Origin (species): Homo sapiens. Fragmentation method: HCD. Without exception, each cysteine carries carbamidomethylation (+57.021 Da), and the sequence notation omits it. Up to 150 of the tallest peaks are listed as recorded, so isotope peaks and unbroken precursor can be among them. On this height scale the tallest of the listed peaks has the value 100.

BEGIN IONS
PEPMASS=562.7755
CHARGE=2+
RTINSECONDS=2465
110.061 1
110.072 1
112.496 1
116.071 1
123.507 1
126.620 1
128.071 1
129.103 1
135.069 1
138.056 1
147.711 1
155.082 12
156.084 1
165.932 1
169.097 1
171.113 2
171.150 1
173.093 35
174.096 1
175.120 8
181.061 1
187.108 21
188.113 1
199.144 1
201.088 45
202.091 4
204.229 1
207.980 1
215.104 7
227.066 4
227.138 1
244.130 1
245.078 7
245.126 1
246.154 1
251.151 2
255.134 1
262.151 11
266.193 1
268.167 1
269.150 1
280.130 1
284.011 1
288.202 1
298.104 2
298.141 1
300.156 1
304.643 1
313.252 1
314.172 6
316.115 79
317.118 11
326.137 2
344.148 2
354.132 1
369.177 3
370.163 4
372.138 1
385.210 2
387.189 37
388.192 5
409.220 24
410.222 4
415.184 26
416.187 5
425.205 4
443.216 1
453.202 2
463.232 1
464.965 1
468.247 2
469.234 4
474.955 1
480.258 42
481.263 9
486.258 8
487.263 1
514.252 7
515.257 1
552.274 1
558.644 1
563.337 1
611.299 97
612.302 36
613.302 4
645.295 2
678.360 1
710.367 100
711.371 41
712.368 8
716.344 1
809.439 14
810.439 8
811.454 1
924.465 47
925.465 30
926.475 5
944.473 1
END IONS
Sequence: AEDVVMAFSR, 0.99
Mods: none
Chemical formula: C48H77N13O16S
Share of listed intensity explained: 92%
Cleavages seen: 8 of 9
From protein: Beta-catenin-interacting protein 1 (CTNNBIP1, Q9NSA3)
Species: Homo sapiens
Ion assignments: 171.150 = int(VV-CO), 173.093 = a2, 174.096 = a2+i, 175.120 = y1, 187.108 = int(DV-CO), 188.113 = int(DV-CO)+i, 199.144 = int(VV), 201.088 = b2, 202.091 = b2+i, 215.104 = int(DV), 227.066 = int(ED-H2O), 245.078 = int(ED), 245.126 = y2-NH3, 262.151 = y2, 298.104 = b3-H2O, 314.172 = int(DVV), 316.115 = b3, 317.118 = b3+i, 326.137 = int(EDV-H2O), 344.148 = int(EDV), 387.189 = a4, 388.192 = a4+i, 409.220 = y3, 410.222 = y3+i, 415.184 = b4, 416.187 = b4+i, 443.216 = int(EDVV), 463.232 = y4-NH3, 480.258 = y4, 481.263 = y4+i, 486.258 = a5, 487.263 = a5+i, 514.252 = b5, 515.257 = b5+i, 611.299 = y5, 612.302 = y5+i, 613.302 = y5+2i, 645.295 = b6, 710.367 = y6, 711.371 = y6+i, 712.368 = y6+2i, 809.439 = y7, 810.439 = y7+i, 924.465 = y8, 925.465 = y8+i, 926.475 = y8+2i